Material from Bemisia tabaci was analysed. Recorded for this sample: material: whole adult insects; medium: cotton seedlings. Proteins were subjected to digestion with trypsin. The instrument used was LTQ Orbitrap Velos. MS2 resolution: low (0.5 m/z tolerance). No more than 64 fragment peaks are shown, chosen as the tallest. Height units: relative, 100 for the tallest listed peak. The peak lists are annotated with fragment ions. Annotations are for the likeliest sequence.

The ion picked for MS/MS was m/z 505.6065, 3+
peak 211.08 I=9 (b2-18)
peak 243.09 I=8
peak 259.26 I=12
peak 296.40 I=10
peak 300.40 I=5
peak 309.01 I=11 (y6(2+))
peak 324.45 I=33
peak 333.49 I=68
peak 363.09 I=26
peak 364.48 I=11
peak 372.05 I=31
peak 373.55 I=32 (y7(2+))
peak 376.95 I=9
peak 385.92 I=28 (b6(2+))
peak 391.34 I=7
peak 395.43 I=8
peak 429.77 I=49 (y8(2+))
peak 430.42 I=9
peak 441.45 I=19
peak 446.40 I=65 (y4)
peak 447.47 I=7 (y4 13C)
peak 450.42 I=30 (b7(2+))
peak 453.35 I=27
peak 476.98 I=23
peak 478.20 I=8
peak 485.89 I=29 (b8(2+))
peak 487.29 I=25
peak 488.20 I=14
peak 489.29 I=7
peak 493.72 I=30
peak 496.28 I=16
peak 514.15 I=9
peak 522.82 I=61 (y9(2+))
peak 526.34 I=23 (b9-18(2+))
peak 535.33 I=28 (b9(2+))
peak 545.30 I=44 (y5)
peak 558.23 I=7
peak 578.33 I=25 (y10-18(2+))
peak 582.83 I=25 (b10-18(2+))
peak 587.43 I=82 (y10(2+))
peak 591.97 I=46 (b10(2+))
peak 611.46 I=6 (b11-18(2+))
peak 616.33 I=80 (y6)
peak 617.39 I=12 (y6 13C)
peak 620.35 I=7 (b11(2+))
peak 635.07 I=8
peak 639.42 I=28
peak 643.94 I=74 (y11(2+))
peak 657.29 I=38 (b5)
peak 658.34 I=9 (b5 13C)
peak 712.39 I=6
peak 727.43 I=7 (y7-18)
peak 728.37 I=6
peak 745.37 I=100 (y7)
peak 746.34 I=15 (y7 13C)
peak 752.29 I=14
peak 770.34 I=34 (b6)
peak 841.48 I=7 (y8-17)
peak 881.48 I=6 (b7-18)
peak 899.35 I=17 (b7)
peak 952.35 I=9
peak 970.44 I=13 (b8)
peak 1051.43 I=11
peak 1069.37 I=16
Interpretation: EVIEWIEAVIGEK
Certainty: very strong
Mods: none; Formula: C70H111N15O22; Calculated monoisotopic mass: 1513.8028 Da; Precursor mass error: -3.4 ppm; Share of listed intensity explained: 66%; Bond coverage: 10 of 12; Protein match: Calponin-homology (CH) domain-containing protein (BEMITA_LOCUS2284, A0A9P0A3S2); Residues: 9-21; Observed mass: 1513.798 Da; Residues whose order the peaks leave open: E1-V2, E12-K13